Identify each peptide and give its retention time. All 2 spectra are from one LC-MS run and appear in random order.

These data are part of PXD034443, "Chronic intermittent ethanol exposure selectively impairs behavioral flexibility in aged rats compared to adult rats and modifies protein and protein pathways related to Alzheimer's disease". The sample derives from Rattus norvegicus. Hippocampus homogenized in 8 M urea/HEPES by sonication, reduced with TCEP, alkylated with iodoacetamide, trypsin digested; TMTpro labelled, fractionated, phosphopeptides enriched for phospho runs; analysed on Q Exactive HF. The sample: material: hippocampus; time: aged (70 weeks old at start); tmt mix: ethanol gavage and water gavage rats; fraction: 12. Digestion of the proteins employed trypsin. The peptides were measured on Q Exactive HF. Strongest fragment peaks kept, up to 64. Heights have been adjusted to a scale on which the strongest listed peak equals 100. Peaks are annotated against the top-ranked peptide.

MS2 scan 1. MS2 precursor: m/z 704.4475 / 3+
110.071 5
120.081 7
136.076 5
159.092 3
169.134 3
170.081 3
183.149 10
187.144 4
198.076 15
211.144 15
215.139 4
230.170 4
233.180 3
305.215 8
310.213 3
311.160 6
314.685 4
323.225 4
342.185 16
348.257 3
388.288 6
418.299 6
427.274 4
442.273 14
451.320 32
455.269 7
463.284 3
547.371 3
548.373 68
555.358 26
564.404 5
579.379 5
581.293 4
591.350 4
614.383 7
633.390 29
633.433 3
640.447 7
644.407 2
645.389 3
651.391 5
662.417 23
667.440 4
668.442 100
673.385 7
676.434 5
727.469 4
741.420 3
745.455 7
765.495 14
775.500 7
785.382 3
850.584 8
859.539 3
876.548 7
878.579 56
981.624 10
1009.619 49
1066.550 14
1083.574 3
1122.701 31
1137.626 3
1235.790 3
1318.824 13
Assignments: imm(H) (110.07), internal IP-CO (183.15), internal LT-CO (187.14), internal IP (211.14), internal LT (215.14), whole tag (305.22), internal PLM (342.19), b1 (442.27), y1 (451.32), internal IPLM (455.27), y2 (548.37), b2 (555.36), a3 (640.45), y3-H2O (644.41), y3-NH3 (645.39), y3 (662.42), b3 (668.44), b4 (765.50), y4 (775.50), a5 (850.58), y5 (876.55), b5 (878.58), a6 (981.62), b6 (1009.62), b7 (1122.70), b8 (1235.79), b9-H2O (1318.82)
Candidate sequences:
1) (tmtpro)-HIIPLMLLTINPK(tmtpro): 99%
Retention time: 91.5 min

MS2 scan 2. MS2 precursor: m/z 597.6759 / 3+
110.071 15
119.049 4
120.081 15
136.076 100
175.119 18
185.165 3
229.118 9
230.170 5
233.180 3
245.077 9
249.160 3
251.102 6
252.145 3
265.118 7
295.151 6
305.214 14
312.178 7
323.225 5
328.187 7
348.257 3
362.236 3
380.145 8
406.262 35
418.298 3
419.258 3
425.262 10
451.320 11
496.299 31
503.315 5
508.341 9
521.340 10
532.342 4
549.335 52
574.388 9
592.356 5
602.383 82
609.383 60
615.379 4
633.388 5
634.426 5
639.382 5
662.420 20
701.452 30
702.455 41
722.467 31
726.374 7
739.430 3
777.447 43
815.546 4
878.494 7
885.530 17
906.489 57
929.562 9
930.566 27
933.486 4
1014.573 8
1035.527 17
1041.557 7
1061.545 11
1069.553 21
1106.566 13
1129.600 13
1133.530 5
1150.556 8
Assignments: imm(H) (110.07), imm(F) (120.08), imm(Y) (136.08), y1 (175.12), internal ID (229.12), internal DE (245.08), y2-NH3 (295.15), whole tag (305.21), y2 (312.18), y3 (425.26), y4 (496.30), a2 (521.34), b2 (549.34), y5-NH3 (592.36), y5 (609.38), a3 (634.43), b3 (662.42), y6 (722.47), b4 (777.45), a5 (878.49), y7 (885.53), b5 (906.49), y8 (1014.57), a6 (1041.56), b6 (1069.55), y9 (1129.60)
Candidate sequences:
1) (tmtpro)-PFIDEYILALHR: 99%
Retention time: 85.8 min